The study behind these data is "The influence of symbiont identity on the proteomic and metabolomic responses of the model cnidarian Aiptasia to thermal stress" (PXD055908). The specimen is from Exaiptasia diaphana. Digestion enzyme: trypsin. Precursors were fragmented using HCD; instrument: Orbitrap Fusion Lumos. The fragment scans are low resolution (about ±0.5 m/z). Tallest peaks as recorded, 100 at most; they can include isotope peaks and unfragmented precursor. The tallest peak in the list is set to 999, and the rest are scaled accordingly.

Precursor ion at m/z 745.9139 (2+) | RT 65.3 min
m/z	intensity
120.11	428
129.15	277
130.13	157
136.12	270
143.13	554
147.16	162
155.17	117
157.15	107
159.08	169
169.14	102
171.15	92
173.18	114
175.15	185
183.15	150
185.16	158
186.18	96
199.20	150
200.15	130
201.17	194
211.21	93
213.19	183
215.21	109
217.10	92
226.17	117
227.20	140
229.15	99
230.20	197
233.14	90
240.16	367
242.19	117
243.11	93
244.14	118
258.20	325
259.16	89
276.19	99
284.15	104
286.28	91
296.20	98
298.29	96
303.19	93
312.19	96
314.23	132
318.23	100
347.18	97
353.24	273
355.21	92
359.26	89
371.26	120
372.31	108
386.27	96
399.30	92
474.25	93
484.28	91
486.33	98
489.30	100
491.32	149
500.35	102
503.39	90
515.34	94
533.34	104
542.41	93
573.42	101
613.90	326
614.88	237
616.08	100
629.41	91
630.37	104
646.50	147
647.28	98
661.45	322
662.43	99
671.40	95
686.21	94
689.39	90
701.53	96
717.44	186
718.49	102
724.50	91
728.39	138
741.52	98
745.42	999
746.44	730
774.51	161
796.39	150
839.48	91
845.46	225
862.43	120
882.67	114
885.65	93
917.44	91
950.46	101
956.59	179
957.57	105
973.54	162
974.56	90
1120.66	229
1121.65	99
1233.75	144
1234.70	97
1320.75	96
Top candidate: (cam)-ISLFQAIGLSEQK - 25%; alternatively something else - 75%
Measured neutral mass: 1489.813 Da
Annotated peaks:
| m/z | ion |
|---|---|
| 120.11 | immonium F |
| 129.15 | y1-H2O |
| 143.13 | a1 |
| 147.16 | y1 |
| 171.15 | b1 |
| 230.20 | a2 |
| 240.16 | b2-H2O |
| 258.20 | b2 |
| 353.24 | b3-H2O |
| 371.26 | b3 |
| 386.27 | y3-H2O |
| 474.25 | y4-NH3 |
| 491.32 | y4 |
| 500.35 | b4-H2O |
| 629.41 | b5-NH3 |
| 646.50 | b5 |
| 661.45 | y6 |
| 662.43 | y6 iso1 |
| 717.44 | b6 |
| 718.49 | b6 iso1 |
| 774.51 | y7 |
| 845.46 | y8 |
| 956.59 | y9-NH3 |
| 957.57 | y9-NH3 iso1 |
| 973.54 | y9 |
| 974.56 | y9 iso1 |
| 1120.66 | y10 |
| 1121.65 | y10 iso1 |
| 1233.75 | y11 |
| 1234.70 | y11 iso1 |
| 1320.75 | y12 |